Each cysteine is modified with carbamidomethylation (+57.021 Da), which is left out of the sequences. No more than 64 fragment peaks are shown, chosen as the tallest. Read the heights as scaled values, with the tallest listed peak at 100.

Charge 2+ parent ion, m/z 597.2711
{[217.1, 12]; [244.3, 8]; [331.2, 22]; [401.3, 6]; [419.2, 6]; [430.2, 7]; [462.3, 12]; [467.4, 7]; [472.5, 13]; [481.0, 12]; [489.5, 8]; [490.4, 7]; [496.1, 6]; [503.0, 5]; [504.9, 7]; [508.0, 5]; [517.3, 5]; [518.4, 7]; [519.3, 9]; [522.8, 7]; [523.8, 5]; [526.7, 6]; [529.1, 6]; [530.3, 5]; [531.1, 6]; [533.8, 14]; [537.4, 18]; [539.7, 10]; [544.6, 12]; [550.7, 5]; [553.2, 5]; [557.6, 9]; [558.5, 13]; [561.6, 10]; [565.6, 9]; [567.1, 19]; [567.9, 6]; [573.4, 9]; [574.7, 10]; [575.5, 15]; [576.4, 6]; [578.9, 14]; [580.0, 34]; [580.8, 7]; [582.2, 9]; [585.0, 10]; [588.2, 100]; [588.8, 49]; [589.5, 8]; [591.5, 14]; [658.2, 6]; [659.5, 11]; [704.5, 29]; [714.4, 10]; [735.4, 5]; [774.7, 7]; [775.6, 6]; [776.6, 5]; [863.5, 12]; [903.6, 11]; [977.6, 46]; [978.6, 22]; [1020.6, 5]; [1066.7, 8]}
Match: SESDALEMSPK
Est. probability: 99%
Error: -0.4 ppm
Explained intensity: 40%
Observed mass: 1192.528 Da
Order taken from the database: S1-E2, S3-D4, P10-K11
Peak assignments: 244.3 (y2+) | 331.2 (y3+) | 462.3 (y4+) | 591.5 (y5+) | 704.5 (y6+) | 977.6 (y9+) | 489.5 (y9++) | 217.1 (b2+) | 419.2 (b4+) | 863.5 (b8+) | 573.4 (y5-H2O+) | 401.3 (b4-H2O+) | 714.4 (b7-H2O+) | 588.2 (prec-H2O++) | 978.6 (y9+ iso1)

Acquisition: This sample is of Canis lupus familiaris origin. Proteolysis was carried out with trypsin. Run on LTQ Orbitrap Elite, fragmented with CID. Fragment m/z values are accurate only to about 0.5.